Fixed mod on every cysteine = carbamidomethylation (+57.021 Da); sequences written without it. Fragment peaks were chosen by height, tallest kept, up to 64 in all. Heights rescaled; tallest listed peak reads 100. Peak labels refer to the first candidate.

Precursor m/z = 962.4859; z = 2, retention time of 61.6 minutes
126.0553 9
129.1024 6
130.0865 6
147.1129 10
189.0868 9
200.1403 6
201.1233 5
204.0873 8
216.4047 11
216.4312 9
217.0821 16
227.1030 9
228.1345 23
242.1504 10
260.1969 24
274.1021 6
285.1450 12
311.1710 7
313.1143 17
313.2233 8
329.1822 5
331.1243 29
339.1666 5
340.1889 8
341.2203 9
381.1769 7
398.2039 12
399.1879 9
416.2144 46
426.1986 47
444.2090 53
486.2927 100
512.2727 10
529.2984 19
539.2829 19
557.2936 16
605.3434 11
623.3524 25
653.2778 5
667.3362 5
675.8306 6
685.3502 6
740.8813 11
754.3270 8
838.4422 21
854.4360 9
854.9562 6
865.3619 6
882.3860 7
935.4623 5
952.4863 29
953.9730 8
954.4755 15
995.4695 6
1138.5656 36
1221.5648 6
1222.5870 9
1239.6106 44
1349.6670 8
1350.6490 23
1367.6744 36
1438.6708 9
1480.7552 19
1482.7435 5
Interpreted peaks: 147.1129: y1 +K | 260.1969: y2 +L | 486.2927: y4 +PE | 623.3524: y5 +H | 838.4422: y7 +SQ | 952.4863: y8 +N | 1138.5656: y9 +W | 1239.6106: y10 +T | 1367.6744: y11 +Q | 1480.7552: y12 +I | 740.8813: y12^2+ | 217.0821: b2 +SE | 274.1021: b3 +G | 331.1243: b4 +G | 444.2090: b5 +L | 557.2936: b6 +I | 685.3502: b7 +Q | 1438.6708: b13 | 129.1024: y1-18 | 130.0865: y1-17 | 605.3434: y5-18 | 935.4623: y8-17 | 1222.5870: y10-17 | 1349.6670: y11-18 | 1350.6490: y11-17 | 675.8306: y11-17^2+ | 313.1143: b4-18 | 426.1986: b5-18 | 539.2829: b6-18 | 667.3362: b7-18 | 954.4755: b9-18 | 189.0868: a2 | 416.2144: a5 | 529.2984: a6 | 953.9730: p-17^2+ | 227.1030: internal-PE | 228.1345: internal-GGL | 242.1504: internal-IQ | 340.1889: internal-PEL | 341.2203: internal-GGLI
Leading candidate: SEGGLIQTWNSQHPELK [very strong]
Modified residues: none
Precursor mass error: +4.5 ppm
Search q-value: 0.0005

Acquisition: Enzyme: trypsin. Fragmentation | HCD.